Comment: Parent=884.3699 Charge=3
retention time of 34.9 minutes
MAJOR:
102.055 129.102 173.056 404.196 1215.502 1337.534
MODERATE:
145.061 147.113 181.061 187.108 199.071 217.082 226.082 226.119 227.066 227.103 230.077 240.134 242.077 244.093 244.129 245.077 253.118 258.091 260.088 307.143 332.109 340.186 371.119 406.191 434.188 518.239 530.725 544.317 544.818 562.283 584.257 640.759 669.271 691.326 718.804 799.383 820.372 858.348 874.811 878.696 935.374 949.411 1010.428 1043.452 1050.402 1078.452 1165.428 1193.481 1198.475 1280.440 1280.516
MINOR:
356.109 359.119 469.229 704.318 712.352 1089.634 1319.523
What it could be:
1. [+43.0058]-ESEDKPEIEDVGSDEEEEKKDGD (prob. 0.99)
Mods: carbamylation on the N-terminus
Calculated monoisotopic mass: 2650.0890 Da
Precursor mass error: -0.4 ppm
Backbone bonds with an ion: 14 of 22
Neutral mass: 2650.088 Da
Order not shown by the fragments: E3-K5, P6-E7, I8-D10, K20-D23
What each peak is: {"173.056": "b1", "102.055": "imm. E", "1215.502": "b10", "1337.534": "y12", "1010.428": "y18++", "434.188": "y4", "669.271": "y12++", "584.257": "int. PEIED", "226.119": "int. VGS-H2O", "332.109": "int. SED", "145.061": "a1", "244.129": "int. VGS", "562.283": "y5", "1198.475": "b10-NH3", "949.411": "y8", "820.372": "y7", "718.804": "y13++", "691.326": "y6", "260.088": "b2", "858.348": "b7", "1193.481": "y10", "371.119": "b3-H2O", "640.759": "y11++", "530.725": "y9-H2O++", "242.077": "b2-H2O", "1078.452": "y9", "878.696": "precursor-NH3+++", "1280.516": "y11", "340.186": "int. PEI", "1319.523": "y12-H2O", "469.229": "int. PEIE"}

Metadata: The origin of the sample is Homo sapiens. Sample conditions: material: T lymphocyte nuclei; silac mix: resting vs IL-2 stimulated 5 min. The fragmentation method was HCD.